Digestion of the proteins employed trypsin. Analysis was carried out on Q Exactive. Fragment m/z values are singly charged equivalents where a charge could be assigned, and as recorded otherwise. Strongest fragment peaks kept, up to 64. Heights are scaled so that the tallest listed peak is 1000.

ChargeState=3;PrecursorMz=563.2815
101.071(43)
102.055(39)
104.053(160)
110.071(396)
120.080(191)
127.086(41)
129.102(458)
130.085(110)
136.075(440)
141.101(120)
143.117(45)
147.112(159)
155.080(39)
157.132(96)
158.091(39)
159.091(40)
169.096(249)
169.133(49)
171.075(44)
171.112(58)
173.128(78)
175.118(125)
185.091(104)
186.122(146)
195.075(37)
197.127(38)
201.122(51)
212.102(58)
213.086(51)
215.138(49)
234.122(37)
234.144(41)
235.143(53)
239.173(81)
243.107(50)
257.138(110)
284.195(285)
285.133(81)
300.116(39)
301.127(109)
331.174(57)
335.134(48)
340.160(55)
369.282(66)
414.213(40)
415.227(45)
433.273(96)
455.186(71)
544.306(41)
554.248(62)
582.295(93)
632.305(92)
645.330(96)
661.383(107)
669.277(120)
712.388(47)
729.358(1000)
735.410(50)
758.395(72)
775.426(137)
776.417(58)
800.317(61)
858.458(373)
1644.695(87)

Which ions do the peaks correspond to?
147.112 -> y1 +K | 433.273 -> y4 +TGK | 661.383 -> y6 +VE | 775.426 -> y7 +N | 213.086 -> b2 +DP | 455.186 -> b4 +NQ | 554.248 -> b5 +V | 669.277 -> b6 +D | 800.317 -> b7 +M | 129.102 -> y1-18 | 130.085 -> y1-17 | 544.306 -> y5-18 | 758.395 -> y7-17 | 195.075 -> b2-18 | 185.091 -> a2 | 101.071 -> Q immonium | 102.055 -> E immonium | 104.053 -> M immonium

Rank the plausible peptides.
* DPNQVDMINVETGKK | very high

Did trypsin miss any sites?
1, on the C-terminal side of K14.